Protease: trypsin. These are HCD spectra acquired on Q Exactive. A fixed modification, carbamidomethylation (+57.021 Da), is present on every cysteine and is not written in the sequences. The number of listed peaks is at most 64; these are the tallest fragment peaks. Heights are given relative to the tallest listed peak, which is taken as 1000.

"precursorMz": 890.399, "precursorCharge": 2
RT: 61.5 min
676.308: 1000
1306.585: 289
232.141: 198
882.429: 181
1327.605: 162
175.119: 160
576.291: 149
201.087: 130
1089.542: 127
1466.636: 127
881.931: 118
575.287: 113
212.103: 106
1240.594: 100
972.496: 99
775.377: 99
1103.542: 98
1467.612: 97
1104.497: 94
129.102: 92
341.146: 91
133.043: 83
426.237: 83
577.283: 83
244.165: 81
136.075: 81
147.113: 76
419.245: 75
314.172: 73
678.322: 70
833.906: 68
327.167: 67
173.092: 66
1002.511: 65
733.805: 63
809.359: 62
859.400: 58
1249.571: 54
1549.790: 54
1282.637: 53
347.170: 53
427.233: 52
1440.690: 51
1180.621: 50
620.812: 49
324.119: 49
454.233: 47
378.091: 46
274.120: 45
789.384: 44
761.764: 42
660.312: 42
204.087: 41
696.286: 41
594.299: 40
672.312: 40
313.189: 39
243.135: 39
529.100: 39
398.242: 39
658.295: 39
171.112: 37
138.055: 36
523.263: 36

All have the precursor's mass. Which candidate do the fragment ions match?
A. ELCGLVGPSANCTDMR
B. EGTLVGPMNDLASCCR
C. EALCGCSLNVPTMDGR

Answer: C, EALCGCSLNVPTMDGR.

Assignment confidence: firm
Ions assigned:
mz,ion
175.119,y1
232.141,y2
347.170,y3
676.308,y6
775.377,y7
1002.511,y9
1089.542,y10
1249.571,y11
1306.585,y12
1466.636,y13
733.805,y13^2
201.087,b2
314.172,b3
1104.497,b10
658.295,y6-H2O
173.092,a2
378.091,internal CGC
133.043,immonium C(cam)